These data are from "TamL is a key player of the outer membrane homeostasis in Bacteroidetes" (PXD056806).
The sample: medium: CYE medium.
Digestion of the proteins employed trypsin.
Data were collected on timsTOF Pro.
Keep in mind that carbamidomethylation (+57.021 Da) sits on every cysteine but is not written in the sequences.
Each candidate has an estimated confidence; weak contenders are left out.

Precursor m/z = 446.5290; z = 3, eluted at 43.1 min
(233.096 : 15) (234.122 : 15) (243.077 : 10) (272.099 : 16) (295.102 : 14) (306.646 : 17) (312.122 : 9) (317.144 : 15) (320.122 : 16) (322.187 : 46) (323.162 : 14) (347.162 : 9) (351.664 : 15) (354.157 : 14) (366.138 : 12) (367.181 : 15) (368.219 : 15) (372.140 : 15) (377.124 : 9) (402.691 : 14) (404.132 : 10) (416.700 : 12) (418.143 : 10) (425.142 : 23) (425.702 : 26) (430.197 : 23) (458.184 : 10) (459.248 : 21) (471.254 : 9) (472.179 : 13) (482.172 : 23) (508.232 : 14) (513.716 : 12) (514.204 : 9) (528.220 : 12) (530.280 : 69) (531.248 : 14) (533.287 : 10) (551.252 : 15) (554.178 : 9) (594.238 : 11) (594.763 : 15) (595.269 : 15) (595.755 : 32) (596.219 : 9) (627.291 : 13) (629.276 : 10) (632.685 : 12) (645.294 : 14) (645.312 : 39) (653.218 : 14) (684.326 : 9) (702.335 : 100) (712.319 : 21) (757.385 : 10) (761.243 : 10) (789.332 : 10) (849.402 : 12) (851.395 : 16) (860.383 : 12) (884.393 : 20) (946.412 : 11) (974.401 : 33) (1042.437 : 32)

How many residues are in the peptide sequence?
It has 11 residues.

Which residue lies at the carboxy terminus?
Arginine, i.e. R.

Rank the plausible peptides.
{"MENNFGDAHFR": "almost certain, 99%"}

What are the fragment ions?
- 322.187: y2
- 459.248: y3
- 530.280: y4
- 645.312: y5
- 323.162: y5^2
- 702.335: y6
- 351.664: y6^2
- 849.402: y7
- 627.291: y5-H2O
- 684.326: y6-H2O
- 946.412: y8-NH3
- 594.763: y10-H2O^2
- 243.077: b2-H2O
- 233.096: a2
- 595.269: y10-H2O^2 isotope